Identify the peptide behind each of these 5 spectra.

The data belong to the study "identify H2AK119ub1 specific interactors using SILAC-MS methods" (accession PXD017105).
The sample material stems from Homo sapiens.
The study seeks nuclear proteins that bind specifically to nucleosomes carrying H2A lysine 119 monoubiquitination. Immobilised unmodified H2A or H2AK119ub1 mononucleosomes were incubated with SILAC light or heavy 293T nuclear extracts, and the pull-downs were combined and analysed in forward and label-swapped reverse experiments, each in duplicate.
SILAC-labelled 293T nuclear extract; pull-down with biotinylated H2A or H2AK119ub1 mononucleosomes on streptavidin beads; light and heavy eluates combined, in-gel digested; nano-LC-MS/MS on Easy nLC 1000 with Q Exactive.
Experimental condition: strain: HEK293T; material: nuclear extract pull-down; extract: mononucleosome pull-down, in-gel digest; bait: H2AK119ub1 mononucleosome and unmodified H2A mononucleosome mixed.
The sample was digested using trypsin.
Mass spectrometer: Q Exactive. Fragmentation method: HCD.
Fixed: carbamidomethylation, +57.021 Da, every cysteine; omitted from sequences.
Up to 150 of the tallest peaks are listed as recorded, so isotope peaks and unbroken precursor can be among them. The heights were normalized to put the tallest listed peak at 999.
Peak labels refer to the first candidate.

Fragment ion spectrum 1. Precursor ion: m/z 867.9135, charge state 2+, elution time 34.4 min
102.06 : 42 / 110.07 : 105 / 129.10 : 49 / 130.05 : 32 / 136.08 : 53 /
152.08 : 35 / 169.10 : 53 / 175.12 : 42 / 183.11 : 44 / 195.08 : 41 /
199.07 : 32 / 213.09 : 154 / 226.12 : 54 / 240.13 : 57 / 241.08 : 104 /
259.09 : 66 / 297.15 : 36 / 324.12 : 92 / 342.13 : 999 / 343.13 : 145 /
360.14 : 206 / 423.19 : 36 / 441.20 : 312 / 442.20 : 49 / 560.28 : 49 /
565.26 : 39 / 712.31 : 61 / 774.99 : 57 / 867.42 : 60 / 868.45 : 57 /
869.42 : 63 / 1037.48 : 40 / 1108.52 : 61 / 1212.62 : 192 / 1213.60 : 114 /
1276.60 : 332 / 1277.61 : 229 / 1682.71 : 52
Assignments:
  423.19 y3
  565.26 y5
  1037.48 y11
  1108.52 y12
  1276.60 y14
  130.05 b1
  259.09 b2
  360.14 b3
  129.10 y1-H2O
  1212.62 y14-CH4SO
  241.08 b2-H2O
  342.13 b3-H2O
  441.20 b4-H2O
  102.06 a1
  169.10 PA internal
  240.13 PAA internal
  343.13 b3-H2O isotope
  442.20 b4-H2O isotope
  1277.61 y14 isotope
Proposed peptide: [+42.0106]-SETVPAASASAGVAAM[+15.9949]EK (probable)
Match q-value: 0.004

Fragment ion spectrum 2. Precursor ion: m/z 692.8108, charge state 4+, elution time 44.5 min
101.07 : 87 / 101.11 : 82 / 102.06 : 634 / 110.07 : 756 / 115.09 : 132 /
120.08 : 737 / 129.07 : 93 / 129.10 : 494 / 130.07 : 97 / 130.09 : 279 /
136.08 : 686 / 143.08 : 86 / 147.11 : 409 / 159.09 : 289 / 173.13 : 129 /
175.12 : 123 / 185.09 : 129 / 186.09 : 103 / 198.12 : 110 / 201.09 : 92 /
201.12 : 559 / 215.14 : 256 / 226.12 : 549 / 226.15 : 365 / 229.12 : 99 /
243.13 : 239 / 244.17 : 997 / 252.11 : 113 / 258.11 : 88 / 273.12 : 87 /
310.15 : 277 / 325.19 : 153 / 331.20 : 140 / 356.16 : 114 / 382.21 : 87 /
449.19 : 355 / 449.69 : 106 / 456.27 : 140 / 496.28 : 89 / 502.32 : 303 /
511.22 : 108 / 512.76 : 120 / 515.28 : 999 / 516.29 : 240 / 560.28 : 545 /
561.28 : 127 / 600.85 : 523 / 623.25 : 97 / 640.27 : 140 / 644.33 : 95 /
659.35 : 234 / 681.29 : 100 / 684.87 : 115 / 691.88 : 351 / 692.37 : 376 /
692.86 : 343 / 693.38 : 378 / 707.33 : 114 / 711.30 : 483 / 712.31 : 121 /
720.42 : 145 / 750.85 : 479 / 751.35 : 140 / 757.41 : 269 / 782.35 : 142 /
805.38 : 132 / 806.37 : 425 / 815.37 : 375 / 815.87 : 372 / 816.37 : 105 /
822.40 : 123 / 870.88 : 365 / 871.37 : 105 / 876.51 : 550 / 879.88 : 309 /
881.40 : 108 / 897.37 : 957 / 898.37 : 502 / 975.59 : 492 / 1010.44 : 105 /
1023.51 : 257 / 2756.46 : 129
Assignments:
  147.11 y1
  244.17 y2
  331.20 y3
  515.28 y5
  644.33 y6
  757.41 y7
  1023.51 y9
  707.33 y12++
  750.85 y13++
  815.37 y14++
  879.88 y15++
  310.15 b3
  511.22 b5
  640.27 b6
  711.30 b7
  356.16 b7++
  782.35 b8
  897.37 b9
  449.19 b9++
  1010.44 b10
  129.10 y1-H2O
  130.09 y1-NH3
  226.15 y2-H2O
  806.37 y14-H2O++
  870.88 y15-H2O++
  871.37 y15-NH3++
  115.09 AA-CO internal
  143.08 AA internal
  185.09 PS internal
  201.09 EA internal
  201.12 DL-CO internal
  215.14 LE-CO internal
  229.12 DL internal
  243.13 LE internal
  252.11 HN internal
  258.11 AAD internal
  101.11 imm. K
  102.06 imm. E
  110.07 imm. H
  120.08 imm. F
  449.69 b9++ isotope
  516.29 y5 isotope
  751.35 y13++ isotope
  815.87 y14++ isotope
  816.37 y14++ 2nd isotope
  898.37 b9 isotope
Proposed peptide: TAHNSEAADLEESFNEHELEPSSPK (secure)
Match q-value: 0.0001

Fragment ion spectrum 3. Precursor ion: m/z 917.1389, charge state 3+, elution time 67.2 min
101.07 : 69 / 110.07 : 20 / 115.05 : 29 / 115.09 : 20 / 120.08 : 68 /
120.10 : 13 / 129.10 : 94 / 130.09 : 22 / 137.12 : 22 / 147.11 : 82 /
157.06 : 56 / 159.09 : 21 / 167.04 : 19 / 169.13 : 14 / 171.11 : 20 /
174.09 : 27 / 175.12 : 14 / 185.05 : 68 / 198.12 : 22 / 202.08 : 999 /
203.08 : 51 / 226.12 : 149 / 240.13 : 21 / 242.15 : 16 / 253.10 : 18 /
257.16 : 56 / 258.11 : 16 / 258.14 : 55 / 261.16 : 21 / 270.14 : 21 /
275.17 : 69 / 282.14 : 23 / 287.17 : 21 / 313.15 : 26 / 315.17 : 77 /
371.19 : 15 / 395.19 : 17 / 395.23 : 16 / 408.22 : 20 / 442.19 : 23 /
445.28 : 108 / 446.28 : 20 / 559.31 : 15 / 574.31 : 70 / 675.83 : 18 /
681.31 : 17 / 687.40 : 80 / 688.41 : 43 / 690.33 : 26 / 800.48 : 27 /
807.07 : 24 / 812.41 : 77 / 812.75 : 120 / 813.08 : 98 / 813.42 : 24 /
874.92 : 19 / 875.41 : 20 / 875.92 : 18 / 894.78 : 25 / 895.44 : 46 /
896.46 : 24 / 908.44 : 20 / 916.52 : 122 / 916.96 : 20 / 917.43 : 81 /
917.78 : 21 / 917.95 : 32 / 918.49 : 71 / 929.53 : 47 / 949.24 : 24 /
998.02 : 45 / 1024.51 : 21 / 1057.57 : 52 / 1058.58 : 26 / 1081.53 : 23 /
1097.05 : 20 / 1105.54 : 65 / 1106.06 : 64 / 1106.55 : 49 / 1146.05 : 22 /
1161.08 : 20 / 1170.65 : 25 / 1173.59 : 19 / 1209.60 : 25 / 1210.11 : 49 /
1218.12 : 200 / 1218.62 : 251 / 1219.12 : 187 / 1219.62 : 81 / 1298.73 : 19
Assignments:
  147.11 y1
  275.17 y2
  445.28 y4
  574.31 y5
  687.40 y6
  800.48 y7
  929.53 y8
  1057.57 y9
  1298.73 y11
  1218.12 y21++
  202.08 b2
  315.17 b3
  129.10 y1-H2O
  130.09 y1-NH3
  257.16 y2-H2O
  258.14 y2-NH3
  1097.05 y19-NH3++
  1161.08 y20-NH3++
  1209.60 y21-NH3++
  185.05 b2-NH3
  395.19 b4-NH3
  174.09 a2
  287.17 a3
  171.11 GL internal
  198.12 PQ-CO internal
  226.12 PQ internal
  242.15 QI internal
  258.11 QE internal
  313.15 PQS internal
  371.19 IQE internal
  442.19 PQSE internal
  101.07 imm. Q
  110.07 imm. H
  203.08 b2 isotope
  446.28 y4 isotope
  688.41 y6 isotope
  1058.58 y9 isotope
  1210.11 y21-NH3++ isotope
  1218.62 y21++ isotope
  1219.12 y21++ 2nd isotope
  1219.62 y21++ 3rd isotope
Proposed peptide: SNIPQSEVSHKEDQIQEILEGLQK (probable)
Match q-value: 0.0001

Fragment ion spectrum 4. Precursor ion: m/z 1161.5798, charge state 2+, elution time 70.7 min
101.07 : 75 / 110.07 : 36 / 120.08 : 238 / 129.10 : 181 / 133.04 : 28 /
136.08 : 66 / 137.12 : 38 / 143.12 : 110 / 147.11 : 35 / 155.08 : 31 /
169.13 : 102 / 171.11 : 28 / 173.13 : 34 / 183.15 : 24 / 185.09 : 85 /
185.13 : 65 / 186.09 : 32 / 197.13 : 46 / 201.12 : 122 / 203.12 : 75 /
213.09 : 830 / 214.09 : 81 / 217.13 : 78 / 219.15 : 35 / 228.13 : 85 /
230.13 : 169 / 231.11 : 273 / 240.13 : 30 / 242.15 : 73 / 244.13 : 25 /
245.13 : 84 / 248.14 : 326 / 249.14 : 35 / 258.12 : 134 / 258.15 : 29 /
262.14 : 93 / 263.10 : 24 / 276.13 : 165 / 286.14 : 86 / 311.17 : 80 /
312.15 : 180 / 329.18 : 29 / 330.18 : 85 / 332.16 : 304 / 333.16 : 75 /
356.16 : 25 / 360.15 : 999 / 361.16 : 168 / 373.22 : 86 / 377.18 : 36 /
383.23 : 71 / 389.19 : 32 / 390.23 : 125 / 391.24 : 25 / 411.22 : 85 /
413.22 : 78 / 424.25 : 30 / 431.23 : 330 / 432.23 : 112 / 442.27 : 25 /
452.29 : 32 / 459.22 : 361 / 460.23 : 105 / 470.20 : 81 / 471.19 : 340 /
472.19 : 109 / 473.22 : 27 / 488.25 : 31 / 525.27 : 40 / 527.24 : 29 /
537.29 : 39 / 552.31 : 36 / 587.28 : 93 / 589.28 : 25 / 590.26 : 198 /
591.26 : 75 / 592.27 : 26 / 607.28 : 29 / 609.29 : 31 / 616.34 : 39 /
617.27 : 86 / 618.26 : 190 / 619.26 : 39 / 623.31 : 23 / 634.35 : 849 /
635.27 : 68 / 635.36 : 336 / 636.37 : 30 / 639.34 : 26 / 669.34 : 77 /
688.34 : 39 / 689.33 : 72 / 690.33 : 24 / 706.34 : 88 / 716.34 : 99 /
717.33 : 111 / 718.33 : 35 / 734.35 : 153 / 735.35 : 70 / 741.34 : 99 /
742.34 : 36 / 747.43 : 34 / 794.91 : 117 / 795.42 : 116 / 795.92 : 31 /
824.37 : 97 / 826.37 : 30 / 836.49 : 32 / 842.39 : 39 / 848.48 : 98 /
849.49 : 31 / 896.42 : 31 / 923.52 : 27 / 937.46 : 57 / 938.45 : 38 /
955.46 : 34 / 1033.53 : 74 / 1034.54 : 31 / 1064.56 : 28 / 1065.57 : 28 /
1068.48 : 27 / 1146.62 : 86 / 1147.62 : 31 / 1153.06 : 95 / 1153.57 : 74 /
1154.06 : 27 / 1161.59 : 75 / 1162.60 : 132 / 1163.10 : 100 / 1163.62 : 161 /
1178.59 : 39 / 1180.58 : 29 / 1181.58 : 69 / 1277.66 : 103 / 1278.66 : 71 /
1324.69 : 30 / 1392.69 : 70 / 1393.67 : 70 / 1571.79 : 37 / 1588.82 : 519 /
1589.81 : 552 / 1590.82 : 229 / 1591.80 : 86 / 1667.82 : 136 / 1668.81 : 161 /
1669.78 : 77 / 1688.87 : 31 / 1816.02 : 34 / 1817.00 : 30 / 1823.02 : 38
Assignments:
  147.11 y1
  262.14 y2
  390.23 y3
  634.35 y5
  747.43 y6
  848.48 y7
  1064.56 y9
  1178.59 y10
  1277.66 y11
  639.34 y11++
  1392.69 y12
  1588.82 y14
  794.91 y14++
  276.13 b2
  635.27 b5
  734.35 b6
  129.10 y1-H2O
  244.13 y2-H2O
  616.34 y5-H2O
  688.34 y12-NH3++
  1571.79 y14-NH3
  258.12 b2-H2O
  356.16 b3-NH3
  470.20 b4-H2O
  471.19 b4-NH3
  617.27 b5-H2O
  618.26 b5-NH3
  716.34 b6-H2O
  717.33 b6-NH3
  101.07 a1
  248.14 a2
  607.28 a5
  1153.06 p-NH3++
  312.15 PVD internal
  360.15 FPD internal
  373.22 PFK internal
  411.22 VPVD internal
  459.22 PDFV internal
  525.27 PVDVN internal
  120.08 imm. F
  249.14 a2 isotope
  361.16 FPD internal isotope
  391.24 y3 isotope
  460.23 PDFV internal isotope
  472.19 b4-NH3 isotope
  619.26 b5-NH3 isotope
  635.36 y5 isotope
  636.37 y5 2nd isotope
  718.33 b6-NH3 isotope
  735.35 b6 isotope
  849.49 y7 isotope
  1065.57 y9 isotope
  1153.57 p-NH3++ isotope
  1278.66 y11 isotope
  1589.81 y14 isotope
  1590.82 y14 2nd isotope
Proposed peptide: QFPDFVPVDVNTDTIPFKDK (probable)
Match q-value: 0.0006

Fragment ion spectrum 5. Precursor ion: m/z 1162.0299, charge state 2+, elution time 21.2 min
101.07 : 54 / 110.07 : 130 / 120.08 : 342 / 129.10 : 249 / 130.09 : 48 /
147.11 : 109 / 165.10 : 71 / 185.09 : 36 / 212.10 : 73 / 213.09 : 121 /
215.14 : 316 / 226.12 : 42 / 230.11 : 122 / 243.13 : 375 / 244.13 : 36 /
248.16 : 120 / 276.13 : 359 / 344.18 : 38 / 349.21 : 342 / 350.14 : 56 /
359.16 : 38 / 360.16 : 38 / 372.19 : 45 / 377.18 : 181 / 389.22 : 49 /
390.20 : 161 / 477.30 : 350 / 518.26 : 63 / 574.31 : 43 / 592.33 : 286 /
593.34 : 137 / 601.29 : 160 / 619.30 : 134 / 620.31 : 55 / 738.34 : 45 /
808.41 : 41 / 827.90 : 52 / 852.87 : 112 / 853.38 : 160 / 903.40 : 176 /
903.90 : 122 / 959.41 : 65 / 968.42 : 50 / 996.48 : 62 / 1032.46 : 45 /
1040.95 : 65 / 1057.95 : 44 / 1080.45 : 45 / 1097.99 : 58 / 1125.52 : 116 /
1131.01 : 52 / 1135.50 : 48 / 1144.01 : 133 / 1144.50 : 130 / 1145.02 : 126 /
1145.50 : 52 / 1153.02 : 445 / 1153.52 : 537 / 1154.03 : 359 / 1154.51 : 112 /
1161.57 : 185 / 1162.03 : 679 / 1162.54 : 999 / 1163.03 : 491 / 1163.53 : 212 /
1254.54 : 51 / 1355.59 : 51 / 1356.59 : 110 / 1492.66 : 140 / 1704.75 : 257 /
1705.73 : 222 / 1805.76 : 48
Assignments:
  147.11 y1
  248.16 y2
  349.21 y3
  477.30 y4
  592.33 y5
  808.41 y7
  996.48 y9
  1125.52 y10
  1254.54 y11
  1355.59 y12
  1492.66 y13
  1704.75 y15
  852.87 y15++
  1805.76 y16
  903.40 y16++
  1040.95 y18++
  243.13 b2
  390.20 b3
  518.26 b4
  619.30 b5
  129.10 y1-H2O
  130.09 y1-NH3
  574.31 y5-H2O
  738.34 y13-NH3++
  1032.46 y18-NH3++
  372.19 b3-H2O
  601.29 b5-H2O
  1080.45 b19-NH3++
  215.14 a2
  1153.02 p-H2O++
  1162.03 p++
  185.09 PD-CO internal
  212.10 QT-H2O internal
  213.09 PD internal
  230.11 QT internal
  276.13 FQ internal
  350.14 PDH internal
  377.18 FQT internal
  389.22 LFQ internal
  101.07 imm. Q
  110.07 imm. H
  120.08 imm. F
  620.31 b5 isotope
  853.38 y15++ isotope
  903.90 y16++ isotope
  1153.52 p-H2O++ isotope
  1154.03 p-H2O++ 2nd isotope
Proposed peptide: ELFQTPDHTEESTTDDKTTK (secure)
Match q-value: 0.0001